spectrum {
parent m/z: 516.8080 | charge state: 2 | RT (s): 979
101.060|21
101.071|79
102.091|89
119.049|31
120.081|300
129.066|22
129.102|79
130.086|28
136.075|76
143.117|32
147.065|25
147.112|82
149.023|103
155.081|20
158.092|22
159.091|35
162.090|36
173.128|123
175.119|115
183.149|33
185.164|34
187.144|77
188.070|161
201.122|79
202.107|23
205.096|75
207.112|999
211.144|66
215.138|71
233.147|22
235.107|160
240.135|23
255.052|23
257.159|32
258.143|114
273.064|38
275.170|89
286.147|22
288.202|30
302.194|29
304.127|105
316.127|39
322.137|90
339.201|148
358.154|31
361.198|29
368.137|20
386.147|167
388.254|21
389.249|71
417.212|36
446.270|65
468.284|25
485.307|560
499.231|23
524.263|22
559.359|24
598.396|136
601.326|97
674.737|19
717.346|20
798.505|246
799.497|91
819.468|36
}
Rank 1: SFSLLPLQK 99%
PTMs: none | Precursor mass error: -0.1 ppm | Matched intensity: 64% | Cleavages seen: 7 of 8 | Protein: Nucleoporin 210 (nup210, Q54IS9) | Organism: Dictyostelium discoideum | Observed mass: 1031.601 Da | Order not fixed by the main ion series: S1-F2
Peaks accounted for: y1+ (147.112); y2+ (275.170); y3+ (388.254); y4+ (485.307); y5+ (598.396); y7+ (798.505); b2+ (235.107); b3+ (322.137); y1-H2O+ (129.102); y1-NH3+ (130.086); y2-H2O+ (257.159); y2-NH3+ (258.143); y4-NH3+ (468.284); b3-H2O+ (304.127); b4-H2O+ (417.212); a2+ (207.112); internal SL-CO (173.128); internal LP-CO (183.149); internal SL (201.122); internal LP (211.144); internal PLQ (339.201); Q immonium (101.071); F immonium (120.081)

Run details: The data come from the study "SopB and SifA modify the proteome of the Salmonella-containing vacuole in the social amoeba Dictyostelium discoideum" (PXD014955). The study's record names Dictyostelium discoideum and Salmonella enterica subsp. enterica serovar Typhimurium str. 14028S. Vacuole-enriched fractions run on NuPAGE 4-12% gel, each lane cut into 10 slices, reduced, alkylated, in-gel trypsin digestion, C18 desalting; nano-LC (EASY-nLC 1000, 15 cm C18, 30 min gradient) on Q Exactive Plus, DDA top-10 HCD. Recorded for this sample: fraction: gel slice 2. Cleavage enzyme: trypsin. Peptides were fragmented with HCD.